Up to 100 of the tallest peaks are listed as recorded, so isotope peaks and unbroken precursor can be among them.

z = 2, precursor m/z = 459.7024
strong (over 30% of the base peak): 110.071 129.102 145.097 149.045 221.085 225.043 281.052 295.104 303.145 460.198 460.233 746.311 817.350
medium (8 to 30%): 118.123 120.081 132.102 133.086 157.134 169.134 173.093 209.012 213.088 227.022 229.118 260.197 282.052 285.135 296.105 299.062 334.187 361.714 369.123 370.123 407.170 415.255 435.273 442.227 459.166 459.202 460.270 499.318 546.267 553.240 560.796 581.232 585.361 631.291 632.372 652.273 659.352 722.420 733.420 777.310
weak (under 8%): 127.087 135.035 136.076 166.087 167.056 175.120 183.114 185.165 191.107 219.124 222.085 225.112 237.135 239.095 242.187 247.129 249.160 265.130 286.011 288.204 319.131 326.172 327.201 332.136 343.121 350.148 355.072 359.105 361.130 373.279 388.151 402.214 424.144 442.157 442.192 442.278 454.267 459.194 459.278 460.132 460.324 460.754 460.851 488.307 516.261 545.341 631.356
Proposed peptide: TADDNVHF (confidence 0.99)
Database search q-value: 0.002 | Neutral mass: 917.390 Da | Order taken from the database: none
Assignments: 110.071 -> imm H, 120.081 -> imm F, 145.097 -> a2, 166.087 -> y1, 173.093 -> b2, 285.135 -> y2-H2O, 303.145 -> y2, 402.214 -> y3, 516.261 -> y4, 631.291 -> y5, 746.311 -> y6, 817.350 -> y7

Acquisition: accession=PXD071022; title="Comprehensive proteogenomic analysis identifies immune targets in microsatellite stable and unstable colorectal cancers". Sampled organism(s): Homo sapiens. Conditions of this sample: material: primary tumor tissue (rectum); clinical group: rectum adenocarcinoma; extract: HLA class I peptides (W6/32 immunoprecipitation). Keep in mind that nobody digested this sample with a protease before measuring it. Instrument of acquisition: Orbitrap Ascend.